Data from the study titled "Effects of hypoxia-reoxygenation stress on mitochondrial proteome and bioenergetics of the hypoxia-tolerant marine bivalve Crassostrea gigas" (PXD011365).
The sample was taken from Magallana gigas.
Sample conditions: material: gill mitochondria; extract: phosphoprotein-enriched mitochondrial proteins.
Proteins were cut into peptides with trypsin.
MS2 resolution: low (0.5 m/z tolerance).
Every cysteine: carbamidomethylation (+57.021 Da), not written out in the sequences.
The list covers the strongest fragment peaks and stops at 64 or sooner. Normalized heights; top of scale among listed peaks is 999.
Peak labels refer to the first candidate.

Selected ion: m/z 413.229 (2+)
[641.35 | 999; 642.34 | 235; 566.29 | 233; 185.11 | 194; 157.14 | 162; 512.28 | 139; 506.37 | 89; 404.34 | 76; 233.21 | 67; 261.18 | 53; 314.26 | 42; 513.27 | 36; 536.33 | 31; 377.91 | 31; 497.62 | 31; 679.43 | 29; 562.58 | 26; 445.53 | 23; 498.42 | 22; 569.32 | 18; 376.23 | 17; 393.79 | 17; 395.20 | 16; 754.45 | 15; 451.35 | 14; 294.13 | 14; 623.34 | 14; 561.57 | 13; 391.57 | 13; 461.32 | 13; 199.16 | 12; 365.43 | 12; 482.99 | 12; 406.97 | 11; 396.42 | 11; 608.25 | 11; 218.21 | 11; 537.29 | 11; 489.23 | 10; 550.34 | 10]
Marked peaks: a2 = 157.14, b2 = 185.11, b3 = 314.26, y6++ = 377.91, parent-H2O++ = 404.34, y4 = 512.28, y4 isotope = 513.27, y5 = 641.35, y5 isotope = 642.34, b6 = 679.43
Candidates:
* ALEFFAK | secure, 99%
Share of listed intensity explained: 70%; Cleavages seen: 4 of 6; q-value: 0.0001; Observed mass: 824.443 Da